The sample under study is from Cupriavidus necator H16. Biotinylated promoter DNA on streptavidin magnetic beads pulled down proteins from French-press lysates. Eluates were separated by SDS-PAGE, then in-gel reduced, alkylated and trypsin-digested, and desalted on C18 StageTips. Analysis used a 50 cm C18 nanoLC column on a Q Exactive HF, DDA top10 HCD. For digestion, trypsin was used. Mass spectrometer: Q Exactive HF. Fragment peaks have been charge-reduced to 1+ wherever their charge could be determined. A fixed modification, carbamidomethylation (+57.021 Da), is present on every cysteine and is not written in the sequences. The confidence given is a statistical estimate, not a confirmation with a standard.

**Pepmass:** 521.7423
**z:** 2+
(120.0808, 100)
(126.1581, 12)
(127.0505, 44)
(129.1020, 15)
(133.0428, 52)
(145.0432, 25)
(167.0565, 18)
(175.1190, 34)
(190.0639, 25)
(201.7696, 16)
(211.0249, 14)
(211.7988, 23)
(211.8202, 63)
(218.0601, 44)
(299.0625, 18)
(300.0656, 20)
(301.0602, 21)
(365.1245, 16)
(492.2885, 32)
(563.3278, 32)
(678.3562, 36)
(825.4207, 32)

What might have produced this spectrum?
CGFDAFAVR (99%)

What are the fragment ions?
120.0808 immonium F, 133.0428 a1, 218.0601 b2, 678.3562 y6, 175.1190 y1, 492.2885 y4, 563.3278 y5, 825.4207 y7, 190.0639 a2, 365.1245 b3

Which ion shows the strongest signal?
You are looking at immonium F at m/z 120.0808, which corresponds to the immonium ion of phenylalanine.

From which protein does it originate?
DUF934 domain-containing protein (H16_A2998, Q0K7E7), residues 140 to 148.